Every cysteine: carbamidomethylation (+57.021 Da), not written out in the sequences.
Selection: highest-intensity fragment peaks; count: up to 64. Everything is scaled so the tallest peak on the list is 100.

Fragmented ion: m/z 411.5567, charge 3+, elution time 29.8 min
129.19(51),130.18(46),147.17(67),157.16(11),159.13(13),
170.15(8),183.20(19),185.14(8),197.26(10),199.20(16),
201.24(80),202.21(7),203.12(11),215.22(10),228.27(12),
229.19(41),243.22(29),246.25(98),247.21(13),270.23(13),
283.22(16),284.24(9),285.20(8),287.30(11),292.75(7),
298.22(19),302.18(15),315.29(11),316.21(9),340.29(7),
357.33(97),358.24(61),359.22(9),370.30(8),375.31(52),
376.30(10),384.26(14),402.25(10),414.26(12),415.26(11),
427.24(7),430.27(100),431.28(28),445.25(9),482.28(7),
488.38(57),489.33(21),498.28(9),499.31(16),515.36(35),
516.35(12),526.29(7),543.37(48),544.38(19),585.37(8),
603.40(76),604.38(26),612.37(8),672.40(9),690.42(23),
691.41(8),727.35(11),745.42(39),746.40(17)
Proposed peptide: KWDLSDIEVK
Confidence: 99%
Mods: none | Monoisotopic mass: 1231.6449 Da | Explained intensity: 56% | Source protein: Small ribosomal subunit protein uS7 (rps7, A9A467) | Location: 12-21 | Stretches of unproven order: K1-W2
Peaks accounted for:
129.19(51) [y(1)-H2O],130.18(46) [?],147.17(67) [y(1)],157.16(11) [?],159.13(13) [imm. W],
170.15(8) [?],183.20(19) [?],185.14(8) [?],197.26(10) [?],199.20(16) [?],
201.24(80) [?],202.21(7) [?],203.12(11) [?],215.22(10) [?],228.27(12) [y(2)-H2O],
229.19(41) [?],243.22(29) [?],246.25(98) [y(2)],247.21(13) [?],270.23(13) [?],
283.22(16) [?],284.24(9) [?],285.20(8) [?],287.30(11) [a(2)],292.75(7) [?],
298.22(19) [b(2)-NH3],302.18(15) [y(5)++],315.29(11) [b(2)],316.21(9) [?],340.29(7) [?],
357.33(97) [?],358.24(61) [?],359.22(9) [?],370.30(8) [?],375.31(52) [y(3)],
376.30(10) [y(3) iso1],384.26(14) [?],402.25(10) [a(3) or y(7)++],414.26(12) [?],415.26(11) [?],
427.24(7) [?],430.27(100) [b(3)],431.28(28) [b(3) iso1],445.25(9) [?],482.28(7) [?],
488.38(57) [y(4)],489.33(21) [y(4) iso1],498.28(9) [?],499.31(16) [?],515.36(35) [?],
516.35(12) [?],526.29(7) [b(4)-NH3],543.37(48) [b(4)],544.38(19) [b(4) iso1],585.37(8) [y(5)-H2O],
603.40(76) [y(5)],604.38(26) [y(5) iso1],612.37(8) [b(5)-H2O],672.40(9) [?],690.42(23) [y(6)],
691.41(8) [y(6) iso1],727.35(11) [b(6)-H2O],745.42(39) [b(6)],746.40(17) [b(6) iso1]

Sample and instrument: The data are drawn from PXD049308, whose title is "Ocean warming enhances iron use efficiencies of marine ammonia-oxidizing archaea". Species sampled: Nitrosopumilus maritimus SCM1. Experimental condition: strain: SCM1; material: whole cells; medium: trace metal clean medium with 1 mM ammonia. Cleavage enzyme: trypsin. MS used: Orbitrap Fusion. Fragment m/z values are accurate only to about 0.5.